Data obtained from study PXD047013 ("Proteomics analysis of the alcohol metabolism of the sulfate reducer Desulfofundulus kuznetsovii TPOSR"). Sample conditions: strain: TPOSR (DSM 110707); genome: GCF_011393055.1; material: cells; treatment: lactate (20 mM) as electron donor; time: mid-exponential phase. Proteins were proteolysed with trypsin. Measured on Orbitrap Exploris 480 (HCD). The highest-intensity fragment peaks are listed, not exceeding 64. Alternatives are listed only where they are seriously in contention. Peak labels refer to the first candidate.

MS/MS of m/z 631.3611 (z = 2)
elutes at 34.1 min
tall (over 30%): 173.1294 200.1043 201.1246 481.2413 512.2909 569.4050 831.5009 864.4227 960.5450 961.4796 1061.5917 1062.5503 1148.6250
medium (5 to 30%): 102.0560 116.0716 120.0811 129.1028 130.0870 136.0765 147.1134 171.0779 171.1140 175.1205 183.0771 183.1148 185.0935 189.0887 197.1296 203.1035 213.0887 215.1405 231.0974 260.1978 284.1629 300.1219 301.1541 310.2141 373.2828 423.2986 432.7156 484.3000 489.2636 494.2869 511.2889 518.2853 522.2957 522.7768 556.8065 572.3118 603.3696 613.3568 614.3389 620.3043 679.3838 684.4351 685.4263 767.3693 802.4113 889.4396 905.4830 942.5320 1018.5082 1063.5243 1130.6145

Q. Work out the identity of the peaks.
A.
147.1134	y1
260.1978	y2
373.2828	y3
569.4050	y5
684.4351	y6
831.5009	y7
960.5450	y8
1061.5917	y9
1148.6250	y10
201.1246	b2
889.4396	b8
129.1028	y1-H2O
130.0870	y1-NH3
942.5320	y8-H2O
522.2957	y9-H2O++
1130.6145	y10-H2O
183.1148	b2-H2O
284.1629	b3-H2O
173.1294	a2
171.0779	ST-H2O internal
185.0935	DP-CO internal
189.0887	ST internal
197.1296	PV internal
203.1035	TE-CO internal
213.0887	DP internal
231.0974	TE internal
310.2141	PVL internal
423.2986	PVLL internal
102.0560	imm. E
120.0811	imm. F

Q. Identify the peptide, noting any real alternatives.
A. ISTEFDPVLLK
Confidence: near certain, 99%
Probably co-isolated: AQTPPFMAGWR, charge 2, m/z 631.31; its peaks: y1 175.1205, b2 200.1043, b3 301.1541, y5 620.3043, y6 767.3693, y7 864.4227, y8 961.4796